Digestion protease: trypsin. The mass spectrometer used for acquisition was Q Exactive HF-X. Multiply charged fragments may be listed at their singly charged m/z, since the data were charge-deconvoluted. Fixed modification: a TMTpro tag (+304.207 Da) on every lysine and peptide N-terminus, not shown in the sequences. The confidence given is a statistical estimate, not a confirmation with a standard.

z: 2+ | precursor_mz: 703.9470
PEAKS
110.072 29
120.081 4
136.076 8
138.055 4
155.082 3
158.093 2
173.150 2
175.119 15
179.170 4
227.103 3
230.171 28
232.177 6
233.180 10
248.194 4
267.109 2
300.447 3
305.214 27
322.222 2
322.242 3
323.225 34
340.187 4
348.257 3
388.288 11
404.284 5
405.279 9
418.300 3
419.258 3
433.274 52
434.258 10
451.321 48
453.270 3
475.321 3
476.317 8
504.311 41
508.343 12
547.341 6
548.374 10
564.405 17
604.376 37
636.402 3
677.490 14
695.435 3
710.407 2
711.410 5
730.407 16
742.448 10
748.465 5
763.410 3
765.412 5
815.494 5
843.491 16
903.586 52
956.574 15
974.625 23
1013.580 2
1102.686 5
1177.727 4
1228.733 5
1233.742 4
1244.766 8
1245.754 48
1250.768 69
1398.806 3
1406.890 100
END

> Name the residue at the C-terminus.
K (lysine).

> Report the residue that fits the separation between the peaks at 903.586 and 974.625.
Subtraction gives 71.039, which matches the residue mass of alanine (A) (71.037).

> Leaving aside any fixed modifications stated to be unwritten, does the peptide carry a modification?
Nope.

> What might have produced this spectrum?
1) QAPELLK, 0.95

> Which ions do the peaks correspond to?
1406.890 precursor, 903.586 y5, 433.274 b1, 451.321 y1, 504.311 b2, 305.214 tag ion, 974.625 y6, 564.405 y2, 730.407 b4, 843.491 b5, 956.574 b6, 677.490 y3, 405.279 a1, 476.317 a2, 815.494 a5, 340.187 internal-PEL, 453.270 internal-PELL, 695.435 precursor-NH3(2+)

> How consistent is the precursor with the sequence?
theoretical_mz=703.9468; error=+0.3 ppm.

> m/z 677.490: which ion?
The signal at m/z 677.490 corresponds to y3, namely the last 3 residues (LLK), charge 1+.